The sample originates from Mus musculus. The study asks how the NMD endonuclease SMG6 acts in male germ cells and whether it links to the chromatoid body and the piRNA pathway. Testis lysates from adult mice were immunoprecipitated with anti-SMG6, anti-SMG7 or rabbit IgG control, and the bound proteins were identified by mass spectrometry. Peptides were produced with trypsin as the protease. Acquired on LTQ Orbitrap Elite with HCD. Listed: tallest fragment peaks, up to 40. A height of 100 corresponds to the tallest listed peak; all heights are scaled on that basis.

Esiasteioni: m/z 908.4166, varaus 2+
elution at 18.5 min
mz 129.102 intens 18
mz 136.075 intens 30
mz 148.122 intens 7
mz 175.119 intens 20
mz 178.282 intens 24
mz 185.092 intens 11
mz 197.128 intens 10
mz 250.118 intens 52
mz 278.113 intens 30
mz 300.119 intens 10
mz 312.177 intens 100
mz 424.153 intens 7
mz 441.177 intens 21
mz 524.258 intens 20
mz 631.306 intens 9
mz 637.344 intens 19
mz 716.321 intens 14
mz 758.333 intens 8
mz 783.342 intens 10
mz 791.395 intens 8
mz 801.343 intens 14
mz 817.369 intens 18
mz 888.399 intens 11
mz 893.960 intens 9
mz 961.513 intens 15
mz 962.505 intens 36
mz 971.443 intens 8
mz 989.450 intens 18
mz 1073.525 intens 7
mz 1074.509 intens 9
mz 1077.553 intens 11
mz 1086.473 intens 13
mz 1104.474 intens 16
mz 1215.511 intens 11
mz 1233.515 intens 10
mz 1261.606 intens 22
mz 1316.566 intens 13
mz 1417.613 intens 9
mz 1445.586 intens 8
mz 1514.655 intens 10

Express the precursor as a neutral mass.
The expression (m/z − 1.00728) × 2 evaluates to 1814.819 Da.

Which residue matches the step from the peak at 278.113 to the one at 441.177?
Between the peaks lies a gap of 163.064, matching tyrosine (Y), for which the residue mass is 163.063.

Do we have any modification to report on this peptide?
Yes - deamidation on N13.

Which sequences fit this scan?
NYYNPSDPIDIPN[Deamidated]HR, 0.99

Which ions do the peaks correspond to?
m/z 312.177: y2
m/z 250.118: a2
m/z 962.505: y8
m/z 136.075: imm. Y
m/z 278.113: b2
m/z 1261.606: y11
m/z 441.177: b3
m/z 524.258: y4
m/z 175.119: y1
m/z 637.344: y5
m/z 185.092: internal PS
m/z 300.119: internal PSD
m/z 631.306: y11^2
m/z 424.153: b3-NH3

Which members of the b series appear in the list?
b2 and b3.